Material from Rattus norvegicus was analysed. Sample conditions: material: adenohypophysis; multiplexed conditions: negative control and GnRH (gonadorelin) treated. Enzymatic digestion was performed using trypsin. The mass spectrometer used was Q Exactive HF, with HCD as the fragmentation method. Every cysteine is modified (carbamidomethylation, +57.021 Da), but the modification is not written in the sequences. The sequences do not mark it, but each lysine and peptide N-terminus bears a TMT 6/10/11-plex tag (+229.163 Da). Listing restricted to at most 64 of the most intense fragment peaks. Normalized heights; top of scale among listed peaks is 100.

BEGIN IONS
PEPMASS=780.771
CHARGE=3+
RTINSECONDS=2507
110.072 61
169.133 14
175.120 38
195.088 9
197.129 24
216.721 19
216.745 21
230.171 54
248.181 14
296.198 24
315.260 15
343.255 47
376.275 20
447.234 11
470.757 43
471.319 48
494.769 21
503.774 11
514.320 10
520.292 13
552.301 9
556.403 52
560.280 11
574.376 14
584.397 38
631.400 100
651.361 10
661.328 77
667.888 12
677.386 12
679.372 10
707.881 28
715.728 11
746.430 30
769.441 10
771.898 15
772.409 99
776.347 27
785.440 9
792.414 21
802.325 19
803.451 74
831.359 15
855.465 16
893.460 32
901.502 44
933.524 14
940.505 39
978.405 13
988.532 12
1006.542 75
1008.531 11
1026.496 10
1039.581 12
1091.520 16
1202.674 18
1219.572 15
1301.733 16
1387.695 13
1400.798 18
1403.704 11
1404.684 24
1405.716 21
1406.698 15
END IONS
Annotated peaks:
- y1, 376.28
- y3, 574.38
- y4, 631.40
- y5, 746.43
- y6, 803.45
- y7, 940.51
- y7^2+, 470.76
- y8, 1039.58
- y8^2+, 520.29
- y11^2+, 667.89
- b3, 514.32
- b4, 677.39
- b5, 792.41
- b6, 893.46
- b7, 1006.54
- b9, 1202.67
- b10, 1301.73
- b11, 1400.80
- b12^2+, 769.44
- b14^2+, 855.47
- y6-H2O, 785.44
- b7-H2O, 988.53
- int. PV-CO, 169.13
- int. HG, 195.09
- int. PV, 197.13
- int. PVV, 296.20
- imm H, 110.07
- intact tag, 230.17
Potential peptides:
1. NVAYDTLPVVVHGN[+0.9840]GPTK (high)
Molecular formula: C100[13C]8H172N24[15N]2O31
Cleavages seen: 13 of 17
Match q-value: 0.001
From protein: Multifunctional procollagen lysine hydroxylase and glycosyltransferase LH3 (Plod3, Q5U367)
Neutral mass: 2339.291 Da
Order not fixed by the main ion series: N1-A3, P8-V9, P16-T17